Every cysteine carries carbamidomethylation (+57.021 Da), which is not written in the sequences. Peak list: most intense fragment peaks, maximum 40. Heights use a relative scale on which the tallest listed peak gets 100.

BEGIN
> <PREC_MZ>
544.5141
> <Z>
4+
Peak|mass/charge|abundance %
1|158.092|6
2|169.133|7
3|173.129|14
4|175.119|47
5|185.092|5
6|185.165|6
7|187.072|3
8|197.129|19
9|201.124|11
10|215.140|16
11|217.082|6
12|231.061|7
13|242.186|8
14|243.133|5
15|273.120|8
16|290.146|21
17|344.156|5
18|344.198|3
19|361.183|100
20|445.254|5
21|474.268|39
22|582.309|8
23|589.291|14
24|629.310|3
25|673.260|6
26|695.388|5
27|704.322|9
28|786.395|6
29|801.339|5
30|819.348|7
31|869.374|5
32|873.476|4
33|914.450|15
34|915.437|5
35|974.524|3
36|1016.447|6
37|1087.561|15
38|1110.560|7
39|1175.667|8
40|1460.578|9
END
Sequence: LKDEYGAHPVFVDDDLADR
Confidence: high
Monoisotopic mass: 2174.0280 Da
Error: -0.3 ppm
Matched intensity: 66%
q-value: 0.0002
Protein match: Trehalose-6-phosphate synthase (BJF96_g4977, A0A366NMT1)
Taxon: Verticillium dahliae
Stretches of unproven order: L1-K2, D3-V10, F11-V12
Fragment matches: y1 (175.119); y2 (290.146); y3 (361.183); y4 (474.268); y5 (589.291); y6 (704.322); y7 (819.348); b2 (242.186); b10 (1110.560); y1-17 (158.092); y2-17 (273.120); y3-17 (344.156); y7-18 (801.339); int PV-28 (169.133); int AD (187.072); int PV (197.129); int DD (231.061); int PVF (344.198)

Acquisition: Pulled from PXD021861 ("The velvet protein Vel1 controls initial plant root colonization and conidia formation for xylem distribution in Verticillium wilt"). The sample comes from Verticillium dahliae JR2. Recorded for this sample: strain: JR2; material: mycelium; medium: potato dextrose medium; time: 72 h growth; extract: GFP-Trap affinity pull-down. Digestion of the proteins employed trypsin. Mass spectrometer: Q Exactive HF. Peaks come from MaxQuant's processed lists, in which most multiply charged fragments are given as 1+.